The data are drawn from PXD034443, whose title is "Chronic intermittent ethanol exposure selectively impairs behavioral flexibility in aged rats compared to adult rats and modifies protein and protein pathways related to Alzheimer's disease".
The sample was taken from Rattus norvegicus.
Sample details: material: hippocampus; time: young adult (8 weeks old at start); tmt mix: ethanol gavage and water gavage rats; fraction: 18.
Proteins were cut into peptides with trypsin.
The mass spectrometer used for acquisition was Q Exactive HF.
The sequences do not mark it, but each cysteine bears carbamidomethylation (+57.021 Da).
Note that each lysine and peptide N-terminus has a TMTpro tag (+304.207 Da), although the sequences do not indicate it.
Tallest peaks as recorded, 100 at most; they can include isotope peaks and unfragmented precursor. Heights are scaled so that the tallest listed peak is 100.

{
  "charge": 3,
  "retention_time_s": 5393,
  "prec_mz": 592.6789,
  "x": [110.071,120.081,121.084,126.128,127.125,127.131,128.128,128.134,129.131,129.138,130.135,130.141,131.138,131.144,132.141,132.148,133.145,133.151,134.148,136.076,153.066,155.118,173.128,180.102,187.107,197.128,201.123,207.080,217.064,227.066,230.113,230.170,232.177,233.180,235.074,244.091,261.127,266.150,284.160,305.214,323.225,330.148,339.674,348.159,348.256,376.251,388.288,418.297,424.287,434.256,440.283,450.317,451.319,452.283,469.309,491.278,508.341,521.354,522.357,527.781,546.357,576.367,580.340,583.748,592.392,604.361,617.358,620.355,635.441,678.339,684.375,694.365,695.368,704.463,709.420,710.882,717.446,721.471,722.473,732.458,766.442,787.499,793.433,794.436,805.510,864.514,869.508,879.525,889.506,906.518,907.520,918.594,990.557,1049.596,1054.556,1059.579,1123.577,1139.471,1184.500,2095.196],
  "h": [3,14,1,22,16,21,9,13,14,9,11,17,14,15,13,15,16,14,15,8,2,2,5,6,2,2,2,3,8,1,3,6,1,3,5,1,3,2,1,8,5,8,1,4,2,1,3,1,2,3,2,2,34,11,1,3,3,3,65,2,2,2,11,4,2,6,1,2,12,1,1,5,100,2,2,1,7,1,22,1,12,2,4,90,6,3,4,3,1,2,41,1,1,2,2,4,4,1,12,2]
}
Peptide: FQDVLM(+15.99)SLAK
Est. probability: 99%
Runners-up: -
Formula: C68[13C]14H136N14[15N]4O22S
Calculated mass: 1775.0148 Da
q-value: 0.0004
Fragment annotation: 451.319 [y1], 522.357 [y2], 635.441 [y3], 722.473 [y4], 869.508 [y5], 452.283 [b1], 580.340 [b2], 695.368 [b3], 794.436 [b4], 907.520 [b5], 1054.556 [b6], 704.463 [y4-H2O], 805.510 [y5-CH4SO], 918.594 [y6-CH4SO], 678.339 [b3-NH3], 889.506 [b5-H2O], 990.557 [b6-CH4SO], 1123.577 [b7-H2O], 424.287 [a1], 766.442 [a4], 879.525 [a5], 173.128 [int. SL-CO], 201.123 [int. SL], 207.080 [int. M(+15.99)S-CO], 217.064 [int. M(+15.99)S-H2O], 235.074 [int. M(+15.99)S], 244.091 [int. QD], 261.127 [int. LM(+15.99)], 330.148 [int. LM(+15.99)S-H2O], 348.159 [int. LM(+15.99)S], 120.081 [immonium F], 305.214 [whole tag], 126.128 [reporter ion], 127.125 [reporter ion], 127.131 [reporter ion], 128.128 [reporter ion], 128.134 [reporter ion], 129.131 [reporter ion], 129.138 [reporter ion], 130.135 [reporter ion], 130.141 [reporter ion], 131.138 [reporter ion], 131.144 [reporter ion], 132.141 [reporter ion], 132.148 [reporter ion], 133.145 [reporter ion], 133.151 [reporter ion], 134.148 [reporter ion], 121.084 [immonium F isotope]